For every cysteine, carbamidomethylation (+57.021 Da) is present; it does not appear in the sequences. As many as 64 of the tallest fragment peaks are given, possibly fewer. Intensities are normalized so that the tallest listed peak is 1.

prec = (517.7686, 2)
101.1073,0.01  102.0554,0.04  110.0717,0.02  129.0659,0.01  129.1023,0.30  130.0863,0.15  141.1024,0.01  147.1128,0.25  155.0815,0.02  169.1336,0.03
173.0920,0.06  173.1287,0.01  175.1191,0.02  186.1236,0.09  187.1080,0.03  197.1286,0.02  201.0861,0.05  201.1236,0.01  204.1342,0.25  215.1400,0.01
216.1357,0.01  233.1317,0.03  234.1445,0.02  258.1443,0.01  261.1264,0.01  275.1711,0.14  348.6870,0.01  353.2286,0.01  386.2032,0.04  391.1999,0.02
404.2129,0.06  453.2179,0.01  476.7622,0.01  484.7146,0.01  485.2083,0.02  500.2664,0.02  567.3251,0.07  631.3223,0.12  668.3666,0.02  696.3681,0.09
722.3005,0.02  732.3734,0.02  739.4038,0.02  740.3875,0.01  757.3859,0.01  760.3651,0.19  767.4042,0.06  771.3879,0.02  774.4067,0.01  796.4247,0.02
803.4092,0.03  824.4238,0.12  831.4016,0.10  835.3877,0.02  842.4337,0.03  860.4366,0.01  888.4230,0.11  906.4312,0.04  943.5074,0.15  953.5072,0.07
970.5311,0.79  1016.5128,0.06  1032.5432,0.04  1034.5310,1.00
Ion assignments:
101.1073	K immonium
102.0554	E immonium
129.1023	y1-H2O
130.0863	y1-NH3
147.1128	y1
186.1236	y2-H2O
187.1080	y2-NH3
197.1286	b2-CH4SO
204.1342	y2
233.1317	a2
258.1443	y3-NH3
261.1264	b2
275.1711	y3
353.2286	b3-CH4SO
386.2032	y4-H2O
404.2129	y4
567.3251	b5-CH4SO
631.3223	b5
696.3681	b6-CH4SO
732.3734	a6
757.3859	y7-NH3
760.3651	b6
767.4042	b7-CH4SO
774.4067	y7
803.4092	a7
824.4238	b8-CH4SO
831.4016	b7
888.4230	b8
1034.5310	prec
Top candidate: M[Oxidation]IRVDEAGK
Match probability: 99%
Mods: oxidation on M1
Molecular formula: C42H75N13O15S
Share of listed intensity explained: 66%
Bond coverage: 5 of 8
Measured neutral mass: 1033.523 Da
Residues whose order the peaks leave open: M1-I2, R3-D5

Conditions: Sample origin: Danio rerio. Conditions of this sample: material: larval heads. The proteins had been digested by trypsin. Instrument used: Q Exactive. The software merged each recognised isotope cluster into one peak at charge 1.